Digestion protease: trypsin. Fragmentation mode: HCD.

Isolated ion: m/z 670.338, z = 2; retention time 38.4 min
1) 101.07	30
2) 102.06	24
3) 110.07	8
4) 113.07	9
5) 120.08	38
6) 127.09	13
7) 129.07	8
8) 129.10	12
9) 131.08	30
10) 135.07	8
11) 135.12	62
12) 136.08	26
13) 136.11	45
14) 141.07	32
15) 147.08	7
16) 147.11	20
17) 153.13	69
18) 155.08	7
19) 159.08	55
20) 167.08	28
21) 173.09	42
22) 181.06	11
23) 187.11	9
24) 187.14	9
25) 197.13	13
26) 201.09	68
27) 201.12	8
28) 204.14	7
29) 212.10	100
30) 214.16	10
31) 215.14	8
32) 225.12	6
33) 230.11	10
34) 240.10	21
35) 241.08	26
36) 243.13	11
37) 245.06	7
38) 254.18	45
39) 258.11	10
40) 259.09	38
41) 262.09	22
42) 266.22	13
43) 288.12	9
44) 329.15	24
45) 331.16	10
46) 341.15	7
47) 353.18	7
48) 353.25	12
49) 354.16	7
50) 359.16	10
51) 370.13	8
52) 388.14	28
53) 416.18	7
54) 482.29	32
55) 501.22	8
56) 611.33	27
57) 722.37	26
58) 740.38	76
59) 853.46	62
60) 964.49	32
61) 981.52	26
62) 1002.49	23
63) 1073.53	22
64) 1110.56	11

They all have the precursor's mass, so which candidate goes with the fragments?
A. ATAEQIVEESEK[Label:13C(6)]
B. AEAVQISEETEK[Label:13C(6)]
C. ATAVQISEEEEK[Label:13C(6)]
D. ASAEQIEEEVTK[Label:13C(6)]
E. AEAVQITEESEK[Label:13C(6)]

Answer: D, ASAEQIEEEVTK[Label:13C(6)]. The counts of b and y ions that match are 3 for A, 2 for B, 2 for C, 12 for D and 2 for E.

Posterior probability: 99%
Matched peaks: b3-H2O 212.10, y6 740.38, y1 153.13, internal-AE 201.09, y1-H2O 135.12, y7 853.46, b2 159.08, y2 254.18, y1-NH3 136.11, internal-AE-CO 173.09, internal-EE 259.09, y8-NH3 964.49, b2-H2O 141.07, y4 482.29, a2 131.08, immonium Q 101.07, internal-EEE 388.14, y5 611.33, y8 981.52, y6-H2O 722.37, internal-EE-H2O 241.08, internal-AEQ 329.15, immonium E 102.06, internal-EQ-H2O 240.10, y3 353.25, internal-IE 243.13, y9 1110.56, internal-EQ 258.11, b3 230.11, a4 331.16, b4 359.16, internal-SAE 288.12, internal-IE-CO 215.14, internal-IEEE 501.22, internal-EEE-H2O 370.13, internal-VT 201.12, b4-H2O 341.15, internal-SAEQ 416.18, internal-IE-H2O 225.12